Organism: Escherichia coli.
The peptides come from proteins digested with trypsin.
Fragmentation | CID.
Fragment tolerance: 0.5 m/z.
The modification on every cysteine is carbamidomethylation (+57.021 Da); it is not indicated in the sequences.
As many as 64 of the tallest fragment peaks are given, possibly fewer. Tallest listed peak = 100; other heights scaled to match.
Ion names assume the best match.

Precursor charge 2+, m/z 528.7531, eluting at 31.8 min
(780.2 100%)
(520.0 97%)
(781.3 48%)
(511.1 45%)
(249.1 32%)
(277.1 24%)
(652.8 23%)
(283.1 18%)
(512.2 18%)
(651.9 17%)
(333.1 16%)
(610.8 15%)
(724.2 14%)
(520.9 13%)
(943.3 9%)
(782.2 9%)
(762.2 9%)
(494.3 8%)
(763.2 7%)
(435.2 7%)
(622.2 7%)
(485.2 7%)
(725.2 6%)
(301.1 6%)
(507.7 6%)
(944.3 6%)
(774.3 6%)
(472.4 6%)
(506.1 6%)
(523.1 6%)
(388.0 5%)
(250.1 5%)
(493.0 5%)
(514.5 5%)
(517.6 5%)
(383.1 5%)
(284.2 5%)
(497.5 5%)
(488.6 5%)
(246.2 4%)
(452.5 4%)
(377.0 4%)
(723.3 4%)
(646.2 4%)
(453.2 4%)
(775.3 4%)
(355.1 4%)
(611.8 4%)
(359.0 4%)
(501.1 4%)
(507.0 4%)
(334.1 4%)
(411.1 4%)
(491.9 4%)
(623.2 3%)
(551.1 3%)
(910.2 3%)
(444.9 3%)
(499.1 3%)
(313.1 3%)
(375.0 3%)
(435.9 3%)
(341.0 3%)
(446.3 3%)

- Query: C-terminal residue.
  Lysine, written K.

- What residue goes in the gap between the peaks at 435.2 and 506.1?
  Spacing 70.9 -> alanine (A), residue mass 71.0.

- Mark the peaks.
    333.1 y3 +ADK
  551.1 y4 +W(+31.99)
  622.2 y5 +A
  723.3 y6 +T
  780.2 y7 +G
  943.3 y8 +Y
  277.1 b2 +IY
  435.2 b4 +GT
  506.1 b5 +A
  724.2 b6 +W(+31.99)
  910.2 b8 +AD
  762.2 y7-H2O
  249.1 a2
  520.0 p-H2O^2
  623.2 y5 M+1
  725.2 b6 M+1
  781.3 y7 M+1
  944.3 y8 M+1

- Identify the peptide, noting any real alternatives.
  IYGTAW(+31.99)ADK, probability 90%